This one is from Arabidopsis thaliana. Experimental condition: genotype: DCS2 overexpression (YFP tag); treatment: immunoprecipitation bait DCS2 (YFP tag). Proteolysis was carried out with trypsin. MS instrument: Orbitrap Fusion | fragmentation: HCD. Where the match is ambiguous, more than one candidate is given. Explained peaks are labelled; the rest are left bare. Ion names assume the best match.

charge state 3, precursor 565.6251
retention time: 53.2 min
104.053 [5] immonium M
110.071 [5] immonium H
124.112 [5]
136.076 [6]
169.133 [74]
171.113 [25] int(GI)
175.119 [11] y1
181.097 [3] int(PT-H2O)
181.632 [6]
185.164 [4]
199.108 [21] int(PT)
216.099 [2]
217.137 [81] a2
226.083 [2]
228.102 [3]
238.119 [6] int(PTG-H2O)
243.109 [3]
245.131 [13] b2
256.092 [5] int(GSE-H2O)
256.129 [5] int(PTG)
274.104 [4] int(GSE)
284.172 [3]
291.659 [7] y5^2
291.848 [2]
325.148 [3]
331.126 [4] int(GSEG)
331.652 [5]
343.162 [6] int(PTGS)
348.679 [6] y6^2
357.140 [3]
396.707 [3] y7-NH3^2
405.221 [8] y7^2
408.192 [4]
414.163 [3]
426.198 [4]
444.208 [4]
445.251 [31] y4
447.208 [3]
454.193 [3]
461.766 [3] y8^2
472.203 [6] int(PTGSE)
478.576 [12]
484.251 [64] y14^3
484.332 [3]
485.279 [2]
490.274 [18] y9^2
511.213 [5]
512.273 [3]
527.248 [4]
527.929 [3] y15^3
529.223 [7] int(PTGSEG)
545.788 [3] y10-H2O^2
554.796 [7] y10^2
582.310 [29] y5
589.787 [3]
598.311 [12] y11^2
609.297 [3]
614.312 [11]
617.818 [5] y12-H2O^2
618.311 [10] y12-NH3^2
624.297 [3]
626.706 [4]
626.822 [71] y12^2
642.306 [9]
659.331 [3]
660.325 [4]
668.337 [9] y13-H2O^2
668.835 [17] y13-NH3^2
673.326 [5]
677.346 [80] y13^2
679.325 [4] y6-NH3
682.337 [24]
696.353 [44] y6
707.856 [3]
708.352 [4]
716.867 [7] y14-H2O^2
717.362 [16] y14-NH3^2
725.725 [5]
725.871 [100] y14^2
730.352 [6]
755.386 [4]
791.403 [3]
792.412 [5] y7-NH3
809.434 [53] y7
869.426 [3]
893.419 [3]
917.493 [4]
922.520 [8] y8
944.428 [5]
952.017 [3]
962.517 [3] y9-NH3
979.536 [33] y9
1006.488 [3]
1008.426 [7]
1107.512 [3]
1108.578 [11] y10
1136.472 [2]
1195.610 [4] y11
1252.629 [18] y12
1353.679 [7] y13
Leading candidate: IMPTGSEGILNHGNVR
Match confidence: 99%
Mods: none; Molecular formula: C71H119N23O23S; Error: -2.1 ppm; Bond coverage: 13 of 15; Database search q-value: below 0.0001; Protein: 1-acyl-sn-glycerol-3-phosphate acyltransferase LPAT1, chloroplastic (LPAT1, Q8GXU8); Protein's organism: Arabidopsis thaliana; Measured neutral mass: 1693.853 Da